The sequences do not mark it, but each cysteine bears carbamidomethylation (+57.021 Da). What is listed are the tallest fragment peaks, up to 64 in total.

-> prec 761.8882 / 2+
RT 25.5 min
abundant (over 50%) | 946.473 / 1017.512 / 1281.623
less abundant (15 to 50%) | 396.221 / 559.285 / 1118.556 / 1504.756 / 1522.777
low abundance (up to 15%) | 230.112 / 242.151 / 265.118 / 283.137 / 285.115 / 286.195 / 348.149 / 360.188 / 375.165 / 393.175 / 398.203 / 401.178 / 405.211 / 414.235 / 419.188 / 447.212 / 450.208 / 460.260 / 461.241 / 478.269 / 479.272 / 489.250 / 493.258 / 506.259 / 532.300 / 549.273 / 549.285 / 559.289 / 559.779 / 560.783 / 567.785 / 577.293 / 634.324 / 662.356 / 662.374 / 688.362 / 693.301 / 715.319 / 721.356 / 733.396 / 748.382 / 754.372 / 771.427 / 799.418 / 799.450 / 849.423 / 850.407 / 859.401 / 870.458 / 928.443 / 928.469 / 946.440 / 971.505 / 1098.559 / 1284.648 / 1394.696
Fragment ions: 285.12 = y2+ | 398.20 = y3+ | 634.32 = y5+ | 748.38 = y6+ | 849.42 = y7+ | 946.47 = y8+ | 1017.51 = y9+ | 1118.56 = y10+ | 559.78 = y10++ | 1281.62 = y11+ | 1394.70 = y12+ | 242.15 = b3+ | 405.21 = b4+ | 506.26 = b5+ | 577.29 = b6+ | 688.36 = b13++ | 928.47 = y8-H2O+ | 559.29 = b6-H2O+ | 265.12 = internal-YT | 450.21 = internal-PTNH | 549.27 = internal-PTNHV
Suggested sequence: GAIYTAPTNHVLHE (0.99)
Mods: none
Precursor mass error: +2.8 ppm
Intensity explained: 57%
Bonds covered: 11 of 13
Source protein: NADH-quinone oxidoreductase chain L (nuoL, A0A0H3C8S0)
Residues: 539-552
Organism: Caulobacter vibrioides
Observed mass: 1521.762 Da
Cleavage: one end was not made by the enzyme
Order not fixed by the main ion series: G1-A2, H10-V11

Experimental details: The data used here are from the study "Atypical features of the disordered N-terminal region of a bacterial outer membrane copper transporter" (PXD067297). This sample is of Caulobacter vibrioides NA1000 origin. Sample conditions: strain: NA1000; medium: PYE. The peptides result from digestion with trypsin. Source instrument: timsTOF Pro.